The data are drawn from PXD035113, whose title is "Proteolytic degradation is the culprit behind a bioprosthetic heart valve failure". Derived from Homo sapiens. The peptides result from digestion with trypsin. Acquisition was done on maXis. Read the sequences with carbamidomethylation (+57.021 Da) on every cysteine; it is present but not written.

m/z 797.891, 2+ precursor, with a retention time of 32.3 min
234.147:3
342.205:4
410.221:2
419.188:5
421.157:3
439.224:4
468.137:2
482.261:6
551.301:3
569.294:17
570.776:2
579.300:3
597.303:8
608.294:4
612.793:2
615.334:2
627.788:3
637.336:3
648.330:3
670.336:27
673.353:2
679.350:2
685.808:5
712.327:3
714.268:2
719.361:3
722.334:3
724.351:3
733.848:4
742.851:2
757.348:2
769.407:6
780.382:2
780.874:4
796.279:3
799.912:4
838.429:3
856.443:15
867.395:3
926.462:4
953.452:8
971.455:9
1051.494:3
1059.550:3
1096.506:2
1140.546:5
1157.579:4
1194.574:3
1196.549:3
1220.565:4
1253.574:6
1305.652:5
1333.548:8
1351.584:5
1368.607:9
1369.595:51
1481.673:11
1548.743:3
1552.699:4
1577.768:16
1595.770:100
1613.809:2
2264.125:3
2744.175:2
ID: LLDNWD[Dehydrated]SVTSTFSK
Probability: 60%
Not ruled out: LLDNWDS[Dehydrated]VTSTFSK (20%); something else (20%)
Fragment ions, assuming the first: y2 = 234.147; y4 = 482.261; y5 = 569.294; y6 = 670.336; y7 = 769.407; y8 = 856.443; y9 = 953.452; y11 = 1253.574; y12 = 1368.607; y13 = 1481.673; b3 = 342.205; y8-H2O = 838.429; y12-NH3 = 1351.584; b4-NH3 = 439.224; b10-NH3 = 1096.506; b11-H2O = 1196.549